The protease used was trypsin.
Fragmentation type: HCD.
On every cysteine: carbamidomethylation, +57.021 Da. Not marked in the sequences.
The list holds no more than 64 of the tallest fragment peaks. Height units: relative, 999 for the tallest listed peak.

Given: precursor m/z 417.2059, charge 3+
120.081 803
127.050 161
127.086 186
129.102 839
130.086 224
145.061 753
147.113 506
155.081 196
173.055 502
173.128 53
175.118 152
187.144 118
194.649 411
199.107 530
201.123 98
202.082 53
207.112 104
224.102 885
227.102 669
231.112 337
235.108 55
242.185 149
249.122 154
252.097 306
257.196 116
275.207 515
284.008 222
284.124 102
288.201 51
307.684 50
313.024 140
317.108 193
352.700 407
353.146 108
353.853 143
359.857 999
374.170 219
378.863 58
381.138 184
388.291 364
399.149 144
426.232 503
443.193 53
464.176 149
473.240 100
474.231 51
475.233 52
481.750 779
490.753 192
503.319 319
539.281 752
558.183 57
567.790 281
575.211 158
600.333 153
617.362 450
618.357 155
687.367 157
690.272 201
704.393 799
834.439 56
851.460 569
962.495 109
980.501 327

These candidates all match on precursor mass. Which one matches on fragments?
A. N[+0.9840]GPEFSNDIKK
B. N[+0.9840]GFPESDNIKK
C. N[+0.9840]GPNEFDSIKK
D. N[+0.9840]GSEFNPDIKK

A, peptide N[+0.9840]GPEFSNDIKK. The b and y ions that match come to 16 for A, 10 for B, 9 for C and 8 for D.

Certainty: 0.99
Interpreted peaks:
120.081: Imm-F
127.086: int. GP-CO
129.102: y1-H2O
130.086: y1-NH3
145.061: a2
147.113: y1
155.081: int. GP
173.055: b2
194.649: y3++
199.107: int. PE-CO
202.082: int. SN
207.112: int. FS-CO
227.102: int. PE
235.108: int. FS
242.185: int. IK
252.097: b3-H2O
257.196: y2-H2O
275.207: y2
284.124: int. GPE
317.108: int. SND
352.700: y6++
359.857: y9+++
374.170: int. PEF
378.863: y10+++
381.138: b4-H2O
388.291: y3
399.149: b4
426.232: y7++
464.176: int. FSND
481.750: y8-H2O++
490.753: y8++
503.319: y4
539.281: y9++
567.790: y10++
600.333: y5-NH3
617.362: y5
687.367: y6-NH3
690.272: int. PEFSND
704.393: y6
834.439: y7-NH3
851.460: y7
962.495: y8-H2O
980.501: y8